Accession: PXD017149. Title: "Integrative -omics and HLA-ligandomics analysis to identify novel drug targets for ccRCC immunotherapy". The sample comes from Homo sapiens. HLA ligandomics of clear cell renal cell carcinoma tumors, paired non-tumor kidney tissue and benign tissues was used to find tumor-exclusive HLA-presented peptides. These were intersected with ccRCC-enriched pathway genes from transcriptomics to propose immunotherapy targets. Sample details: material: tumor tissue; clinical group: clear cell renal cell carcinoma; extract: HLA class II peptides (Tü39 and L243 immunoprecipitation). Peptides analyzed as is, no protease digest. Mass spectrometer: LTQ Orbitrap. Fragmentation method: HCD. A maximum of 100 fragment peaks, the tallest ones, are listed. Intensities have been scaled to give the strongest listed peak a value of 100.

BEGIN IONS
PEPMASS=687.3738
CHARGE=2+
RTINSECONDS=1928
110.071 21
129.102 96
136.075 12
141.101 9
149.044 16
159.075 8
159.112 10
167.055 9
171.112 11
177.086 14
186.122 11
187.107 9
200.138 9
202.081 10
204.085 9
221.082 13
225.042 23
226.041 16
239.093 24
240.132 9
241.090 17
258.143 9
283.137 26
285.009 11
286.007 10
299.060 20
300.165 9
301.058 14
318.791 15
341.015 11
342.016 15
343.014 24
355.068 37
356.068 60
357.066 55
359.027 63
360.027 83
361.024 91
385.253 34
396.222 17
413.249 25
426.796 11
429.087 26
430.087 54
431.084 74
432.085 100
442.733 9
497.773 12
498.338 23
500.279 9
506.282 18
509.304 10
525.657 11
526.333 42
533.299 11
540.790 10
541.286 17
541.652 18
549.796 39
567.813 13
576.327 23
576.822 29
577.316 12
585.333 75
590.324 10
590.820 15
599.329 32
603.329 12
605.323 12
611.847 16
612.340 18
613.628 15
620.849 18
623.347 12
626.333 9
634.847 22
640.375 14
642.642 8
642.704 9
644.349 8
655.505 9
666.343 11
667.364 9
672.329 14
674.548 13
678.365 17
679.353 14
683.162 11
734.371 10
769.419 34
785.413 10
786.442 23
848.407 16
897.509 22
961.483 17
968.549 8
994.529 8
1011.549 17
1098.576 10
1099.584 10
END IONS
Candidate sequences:
1. KGNILNEKNSVAS	99%
PTMs: none
Formula: C57H100N18O21
Calculated monoisotopic mass: 1372.7310 Da
Precursor error: +1.5 ppm
Share of listed intensity explained: 29%
Bond coverage: 11 of 12
Protein match: ADAM DEC1 (ADAMDEC1, O15204)
Residues: 127-139
Peak labels: y2-H2O 159.08, y2 177.09, b2 186.12, y3-H2O 258.14, b3-NH3 283.14, b3 300.17, a4 385.25, b4-NH3 396.22, b4 413.25, b9-NH3++ 497.77, a5 498.34, b9++ 506.28, b5-NH3 509.30, b5 526.33, b10-H2O++ 540.79, b10-NH3++ 541.29, b10++ 549.80, b11-H2O++ 590.32, b11-NH3++ 590.82, b11++ 599.33, y6 605.32, b6-NH3 623.35, b12-NH3++ 626.33, b12++ 634.85, b6 640.38, parent-H2O++ 678.37, y7 734.37, b7 769.42, y8 848.41, b8 897.51, y9 961.48, b9-NH3 994.53, b9 1011.55, b10 1098.58, b10 isotope 1099.58